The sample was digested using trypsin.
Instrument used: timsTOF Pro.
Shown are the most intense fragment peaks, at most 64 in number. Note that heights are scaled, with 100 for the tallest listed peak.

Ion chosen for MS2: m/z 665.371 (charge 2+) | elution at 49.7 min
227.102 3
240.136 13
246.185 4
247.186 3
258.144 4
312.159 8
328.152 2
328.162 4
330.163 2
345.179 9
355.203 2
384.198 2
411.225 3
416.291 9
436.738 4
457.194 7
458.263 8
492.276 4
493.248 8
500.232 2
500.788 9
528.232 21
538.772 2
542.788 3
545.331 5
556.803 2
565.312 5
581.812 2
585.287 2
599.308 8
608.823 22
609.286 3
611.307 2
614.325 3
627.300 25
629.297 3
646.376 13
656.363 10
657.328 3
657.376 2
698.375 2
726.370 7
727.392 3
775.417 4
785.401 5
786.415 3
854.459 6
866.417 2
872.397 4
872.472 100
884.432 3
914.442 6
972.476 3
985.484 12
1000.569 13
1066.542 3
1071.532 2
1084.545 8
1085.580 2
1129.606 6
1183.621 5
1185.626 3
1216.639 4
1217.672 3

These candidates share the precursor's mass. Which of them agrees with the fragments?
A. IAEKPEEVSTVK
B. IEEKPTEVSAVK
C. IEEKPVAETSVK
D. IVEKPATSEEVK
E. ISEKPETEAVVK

E
Matches among the b and y ions: 6 for A, 7 for B, 6 for C, 6 for D and 22 for E.

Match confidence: 0.99
Fragment annotation:
872.472 y8
627.300 internal-PETEAV
608.823 y11++
528.232 internal-PETEA
646.376 y6
1000.569 y9
240.136 internal-EK-H2O
985.484 b9
656.363 parent-H2O++
500.788 y9++
345.179 internal-SEK
416.291 y4
493.248 b9++
458.263 b4
312.159 b3-H2O
1084.545 b10
457.194 internal-PETE
1129.606 y10
854.459 y8-H2O
914.442 b8
785.401 b7
1183.621 b11
565.312 y10++
545.331 y5
775.417 y7
1216.639 y11
436.738 y8++
246.185 y2
258.144 internal-EK
492.276 y9-NH3++
542.788 b10++
1066.542 b10-H2O
227.102 internal-PE
330.163 b3
328.152 internal-PET
384.198 b7-H2O++
556.803 y10-NH3++